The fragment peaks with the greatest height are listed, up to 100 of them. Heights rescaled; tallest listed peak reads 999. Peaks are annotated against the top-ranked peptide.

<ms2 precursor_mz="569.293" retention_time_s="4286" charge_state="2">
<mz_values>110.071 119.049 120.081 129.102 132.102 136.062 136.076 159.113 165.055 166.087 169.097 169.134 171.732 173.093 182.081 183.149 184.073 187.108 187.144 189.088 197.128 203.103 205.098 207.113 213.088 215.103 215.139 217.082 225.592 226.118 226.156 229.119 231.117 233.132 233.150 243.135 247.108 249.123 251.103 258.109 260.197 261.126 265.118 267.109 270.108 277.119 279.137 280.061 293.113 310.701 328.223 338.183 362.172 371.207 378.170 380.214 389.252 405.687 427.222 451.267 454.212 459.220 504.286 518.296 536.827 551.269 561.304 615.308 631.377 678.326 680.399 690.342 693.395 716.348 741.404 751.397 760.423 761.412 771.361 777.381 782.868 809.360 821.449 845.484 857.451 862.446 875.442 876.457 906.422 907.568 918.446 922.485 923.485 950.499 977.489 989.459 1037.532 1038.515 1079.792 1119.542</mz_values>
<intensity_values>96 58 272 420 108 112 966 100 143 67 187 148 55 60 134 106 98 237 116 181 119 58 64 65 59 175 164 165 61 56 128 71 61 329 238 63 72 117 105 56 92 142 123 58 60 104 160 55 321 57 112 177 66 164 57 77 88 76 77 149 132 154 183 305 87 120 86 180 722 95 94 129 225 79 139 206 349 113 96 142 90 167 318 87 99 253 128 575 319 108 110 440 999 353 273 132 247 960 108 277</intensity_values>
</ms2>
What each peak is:
132.102	y1
233.150	y2
389.252	y3
518.296	y4
631.377	y5
760.423	y6
923.485	y7
1038.515	y8
215.103	b2
378.170	b3
215.139	y2-18
989.459	b8-17
187.108	a2
136.076	immonium Y
Leading candidate: VDYELERTL, very strong, 99%
Elemental formula: C50H80N12O18 | Matched intensity: 31% | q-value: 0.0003 | Protein: U11/U12 small nuclear ribonucleoprotein 35 kDa protein (SNRNP35, Q16560) | Species: Homo sapiens | Measured neutral mass: 1136.571 Da
Probable second peptide in the scan: VSEQELLRY [z=2] - y1 182.081, y2 338.183, y3 451.267, y5 693.395, y6 821.449, y7 950.499, y8 1037.532

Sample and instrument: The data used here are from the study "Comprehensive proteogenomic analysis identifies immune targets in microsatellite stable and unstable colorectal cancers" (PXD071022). The analysed material came from Homo sapiens. HLA class I immunopeptidomics of primary colorectal tumours was combined with matched RNA-seq. The aim was to find tumour-associated and aberrantly expressed tumour-specific antigens, and to test whether microsatellite-stable tumours are antigen poor compared with microsatellite-unstable ones. Each tumour gave one immunoprecipitation, injected twice. Sample details: material: primary tumor tissue (large intestine); clinical group: colorectal adenocarcinoma; extract: HLA class I peptides (W6/32 immunoprecipitation). Digestion: none; peptides measured without protease treatment. Which instrument? Orbitrap Ascend.